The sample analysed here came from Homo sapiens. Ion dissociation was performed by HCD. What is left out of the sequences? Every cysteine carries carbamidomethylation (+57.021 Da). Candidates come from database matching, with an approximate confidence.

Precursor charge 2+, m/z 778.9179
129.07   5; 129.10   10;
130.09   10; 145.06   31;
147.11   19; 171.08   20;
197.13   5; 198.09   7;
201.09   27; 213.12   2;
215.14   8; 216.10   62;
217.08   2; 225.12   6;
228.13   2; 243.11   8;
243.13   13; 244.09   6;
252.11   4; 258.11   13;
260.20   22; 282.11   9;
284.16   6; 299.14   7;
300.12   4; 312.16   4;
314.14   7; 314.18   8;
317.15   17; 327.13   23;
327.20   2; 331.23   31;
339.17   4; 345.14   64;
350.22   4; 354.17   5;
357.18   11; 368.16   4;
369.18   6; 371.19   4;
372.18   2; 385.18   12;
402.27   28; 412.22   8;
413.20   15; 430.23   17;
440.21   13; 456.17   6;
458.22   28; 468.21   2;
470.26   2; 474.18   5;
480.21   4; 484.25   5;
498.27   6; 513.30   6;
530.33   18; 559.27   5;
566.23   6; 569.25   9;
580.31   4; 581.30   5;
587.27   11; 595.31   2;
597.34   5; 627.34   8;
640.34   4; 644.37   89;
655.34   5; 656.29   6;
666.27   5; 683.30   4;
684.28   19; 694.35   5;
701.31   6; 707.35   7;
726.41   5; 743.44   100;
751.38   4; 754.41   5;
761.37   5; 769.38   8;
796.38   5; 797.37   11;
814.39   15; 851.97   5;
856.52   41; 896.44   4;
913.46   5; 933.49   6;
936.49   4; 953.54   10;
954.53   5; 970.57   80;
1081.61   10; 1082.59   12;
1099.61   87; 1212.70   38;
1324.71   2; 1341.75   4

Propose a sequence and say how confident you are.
{"SGAELENLVNQAALK": "secure, 99%"}

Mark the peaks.
129.07 [GA internal], 129.10 [y1-H2O], 130.09 [y1-NH3], 145.06 [b2], 147.11 [y1], 198.09 [b3-H2O], 201.09 [AE internal], 215.14 [EL-CO internal], 216.10 [b3], 225.12 [EL-H2O internal], 228.13 [NL internal], 243.11 [NQ internal], 243.13 [EL internal], 244.09 [EN internal], 258.11 [GAE internal], 260.20 [y2], 314.14 [NQA internal], 317.15 [a4], 327.13 [b4-H2O], 327.20 [NLV internal], 331.23 [y3], 339.17 [LEN-H2O internal], 345.14 [b4], 354.17 [ELE-H2O internal], 357.18 [LEN internal], 371.19 [GAEL internal], 372.18 [ELE internal], 402.27 [y4], 430.23 [a5], 440.21 [b5-H2O], 458.22 [b5], 470.26 [LENL internal], 513.30 [y5-NH3], 530.33 [y5], 559.27 [a6], 569.25 [b6-H2O], 587.27 [b6], 627.34 [y6-NH3], 644.37 [y6], 683.30 [b7-H2O], 684.28 [b7-NH3], 701.31 [b7], 726.41 [y7-NH3], 743.44 [y7], 796.38 [b8-H2O], 797.37 [b8-NH3], 814.39 [b8], 856.52 [y8], 896.44 [b9-NH3], 913.46 [b9], 953.54 [y9-NH3], 970.57 [y9], 1081.61 [y10-H2O], 1082.59 [y10-NH3], 1099.61 [y10], 1212.70 [y11], 1324.71 [y12-NH3], 1341.75 [y12]

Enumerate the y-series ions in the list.
y1, y2, y3, y4, y5, y6, y7, y8, y9, y10, y11 and y12.

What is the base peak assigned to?
The ion observed at m/z 743.44 is y7. It represents the last 7 residues (VNQAALK), charge 1+.